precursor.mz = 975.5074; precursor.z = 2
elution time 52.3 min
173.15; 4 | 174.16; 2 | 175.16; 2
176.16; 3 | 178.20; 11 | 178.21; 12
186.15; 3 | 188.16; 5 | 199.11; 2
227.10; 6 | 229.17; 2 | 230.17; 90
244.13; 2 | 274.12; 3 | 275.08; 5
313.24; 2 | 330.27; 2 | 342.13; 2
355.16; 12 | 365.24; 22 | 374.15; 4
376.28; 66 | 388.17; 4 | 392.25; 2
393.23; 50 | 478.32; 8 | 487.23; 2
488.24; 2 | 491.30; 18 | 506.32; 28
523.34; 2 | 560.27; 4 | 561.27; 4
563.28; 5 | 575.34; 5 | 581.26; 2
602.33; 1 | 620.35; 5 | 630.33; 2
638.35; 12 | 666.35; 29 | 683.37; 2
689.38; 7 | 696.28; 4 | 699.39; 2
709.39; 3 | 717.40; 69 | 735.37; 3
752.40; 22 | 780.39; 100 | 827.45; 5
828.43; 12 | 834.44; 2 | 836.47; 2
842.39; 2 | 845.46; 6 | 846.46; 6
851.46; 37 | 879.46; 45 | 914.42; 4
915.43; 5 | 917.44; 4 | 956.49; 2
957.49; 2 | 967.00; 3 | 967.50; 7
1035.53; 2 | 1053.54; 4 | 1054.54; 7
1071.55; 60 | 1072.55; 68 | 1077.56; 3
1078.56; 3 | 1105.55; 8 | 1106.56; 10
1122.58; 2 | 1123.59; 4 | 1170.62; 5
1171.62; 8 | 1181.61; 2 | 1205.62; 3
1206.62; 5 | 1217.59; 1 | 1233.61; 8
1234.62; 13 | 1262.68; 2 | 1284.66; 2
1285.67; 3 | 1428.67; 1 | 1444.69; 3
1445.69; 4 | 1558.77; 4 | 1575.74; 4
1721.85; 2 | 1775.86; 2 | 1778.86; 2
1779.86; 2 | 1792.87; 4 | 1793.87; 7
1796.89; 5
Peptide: (+229.16)-YLC(+57.02)NVPEQPEDK(+229.16)
Estimated confidence: 0.99
Modifications: a TMT 6/10/11-plex tag on the N-terminus, carbamidomethylation on C3 and a TMT 6/10/11-plex tag on K12 | Formula: C80[13C]8H138N18[15N]2O27S | Precursor mass error: +1.7 ppm | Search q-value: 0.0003 | Protein: Long-chain fatty acid transport protein 5 (Slc27a5, Q4LDG0) | Protein positions: 387-398 | Precursor neutral mass: 1949.000 Da | Stretches of unproven order: P6-E7
Peak labels: y1 (376.28) | y2 (491.30) | y3 (620.35) | y4 (717.40) | y5 (845.46) | y7 (1071.55) | y8 (1170.62) | y9 (1284.66) | y10 (1444.69) | b1 (393.23) | b2 (506.32) | b3 (666.35) | b4 (780.39) | b5 (879.46) | b7 (1105.55) | b8 (1233.61) | y3-H2O (602.33) | y4-H2O (699.39) | y5-H2O (827.45) | y5-NH3 (828.43) | y6-H2O (956.49) | y7-H2O (1053.54) | a1 (365.24) | a2 (478.32) | a3 (638.35) | a4 (752.40) | a5 (851.46) | a7 (1077.56) | a8 (1205.62) | precursor-NH3²⁺ (967.00) | PE-CO internal (199.11) | PE internal (227.10) | LC(+57.02) internal (274.12) | C(+57.02)N internal (275.08) | PED internal (342.13) | PEQ internal (355.16) | C(+57.02)NV internal (374.15) | LC(+57.02)N internal (388.17) | LC(+57.02)NV internal (487.23) | PEQPE internal (581.26) | PEQPED internal (696.28) | tag ion (230.17) | y5 isotope (846.46) | y7 isotope (1072.55) | a7 isotope (1078.56) | b7 isotope (1106.56) | y10 isotope (1445.69)

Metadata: Sample species: Mus musculus. Liver lysed in 8 M urea/TEAB, digested with LysC and trypsin, TMT 10-plex labelled, basic pH reverse-phase fractionation into 24 fractions, each run 2 h on Easy nLC 1200 with Orbitrap Fusion Lumos, HCD MS2. Conditions of this sample: run type: fraction series; material: liver; genotype: Hlcs floxed; time: 24 h fasted; tmt mix: eGFP-injected control and iCre-injected Hlcs liver knockout; fraction: 14. Digested with trypsin. Fragmentation: HCD; instrument: Orbitrap Fusion Lumos.